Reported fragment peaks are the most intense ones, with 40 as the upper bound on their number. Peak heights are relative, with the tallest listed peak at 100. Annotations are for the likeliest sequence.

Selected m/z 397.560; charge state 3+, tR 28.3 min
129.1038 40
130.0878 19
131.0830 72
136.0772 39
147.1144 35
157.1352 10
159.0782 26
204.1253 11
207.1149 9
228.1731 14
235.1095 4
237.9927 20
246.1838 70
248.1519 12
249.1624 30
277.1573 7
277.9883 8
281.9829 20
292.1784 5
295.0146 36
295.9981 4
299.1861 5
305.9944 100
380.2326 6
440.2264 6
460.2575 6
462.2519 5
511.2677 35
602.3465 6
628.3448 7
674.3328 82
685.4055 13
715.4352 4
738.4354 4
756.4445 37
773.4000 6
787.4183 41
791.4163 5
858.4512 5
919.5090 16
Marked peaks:
129.1038  y1-H2O
130.0878  y1-NH3
131.0830  a2
136.0772  imm. Y
147.1144  y1
159.0782  b2
228.1731  y2-H2O
246.1838  y2
299.1861  int(AAR)
440.2264  int(ARPD)
460.2575  y8++
462.2519  int(YAAR)
685.4055  y6
738.4354  y7-H2O
756.4445  y7
919.5090  y8
Likeliest peptide: SAIYAARPDVK (confidence 0.99)
Monoisotopic mass: 1189.6455 Da; Neutral mass: 1189.658 Da

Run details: In terms of species, the sample is from Homo sapiens. Fragmentation was carried out by HCD.